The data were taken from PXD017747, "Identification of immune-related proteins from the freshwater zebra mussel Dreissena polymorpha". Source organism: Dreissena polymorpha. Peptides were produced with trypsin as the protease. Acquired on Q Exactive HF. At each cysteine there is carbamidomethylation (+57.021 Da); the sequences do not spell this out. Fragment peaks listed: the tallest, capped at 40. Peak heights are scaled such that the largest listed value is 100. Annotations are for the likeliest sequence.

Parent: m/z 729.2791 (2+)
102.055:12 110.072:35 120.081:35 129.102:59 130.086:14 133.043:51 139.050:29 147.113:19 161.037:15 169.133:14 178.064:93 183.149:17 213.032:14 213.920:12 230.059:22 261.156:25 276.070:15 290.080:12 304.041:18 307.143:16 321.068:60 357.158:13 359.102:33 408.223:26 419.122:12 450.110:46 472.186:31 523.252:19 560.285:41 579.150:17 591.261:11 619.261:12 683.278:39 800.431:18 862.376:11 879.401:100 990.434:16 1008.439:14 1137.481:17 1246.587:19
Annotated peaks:
147.11,y(1)
261.16,y(2)
408.22,y(3)
523.25,y(4)
683.28,y(5)
879.40,y(7)
1008.44,y(8)
1137.48,y(9)
321.07,b(2)
450.11,b(3)
579.15,b(4)
129.10,y(1)-18
130.09,y(1)-17
862.38,y(7)-17
990.43,y(8)-18
133.04,a(1)
290.08,internal CE
357.16,internal PVC
419.12,internal CEE
472.19,internal PVCD
102.06,E immonium
120.08,F immonium
Leading candidate: CCEEPVCDFNK (confident, 99%)
Modified residues: only the fixed ones
Theoretical neutral mass: 1456.5421 Da
Precursor error: +1.0 ppm
Cleavages seen: 8 of 10
Organism: Dreissena polymorpha
Precursor neutral mass: 1456.544 Da
Order not fixed by the main ion series: P5-V6